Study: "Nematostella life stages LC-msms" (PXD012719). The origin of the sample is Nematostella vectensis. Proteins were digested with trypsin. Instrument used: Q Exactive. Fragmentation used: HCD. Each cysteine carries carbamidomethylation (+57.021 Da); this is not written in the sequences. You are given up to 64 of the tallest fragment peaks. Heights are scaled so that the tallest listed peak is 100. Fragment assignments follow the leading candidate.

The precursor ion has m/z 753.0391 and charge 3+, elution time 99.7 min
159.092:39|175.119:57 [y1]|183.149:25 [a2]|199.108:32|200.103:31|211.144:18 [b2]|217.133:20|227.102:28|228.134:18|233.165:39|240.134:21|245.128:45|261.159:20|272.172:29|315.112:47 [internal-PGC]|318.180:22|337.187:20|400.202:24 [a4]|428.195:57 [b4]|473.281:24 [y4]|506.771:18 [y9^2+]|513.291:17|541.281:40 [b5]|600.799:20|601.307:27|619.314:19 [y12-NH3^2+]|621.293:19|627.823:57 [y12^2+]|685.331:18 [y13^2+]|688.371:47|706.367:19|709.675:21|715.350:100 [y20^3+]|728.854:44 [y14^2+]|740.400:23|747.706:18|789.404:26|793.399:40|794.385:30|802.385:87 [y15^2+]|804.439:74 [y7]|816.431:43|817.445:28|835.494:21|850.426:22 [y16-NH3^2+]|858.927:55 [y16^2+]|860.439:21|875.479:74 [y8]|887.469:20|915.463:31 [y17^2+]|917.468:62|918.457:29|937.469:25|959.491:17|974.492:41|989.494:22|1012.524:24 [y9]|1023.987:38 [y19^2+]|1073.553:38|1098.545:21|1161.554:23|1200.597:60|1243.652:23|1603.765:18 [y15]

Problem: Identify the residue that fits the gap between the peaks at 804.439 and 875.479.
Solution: The residue matching the gap of 71.040 is alanine (A), residue mass 71.037.

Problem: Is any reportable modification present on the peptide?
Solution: No.

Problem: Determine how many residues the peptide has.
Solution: It contains 21 residues.

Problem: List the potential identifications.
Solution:
1. LPGCLIFSDAGNHASMIQGIR, 0.90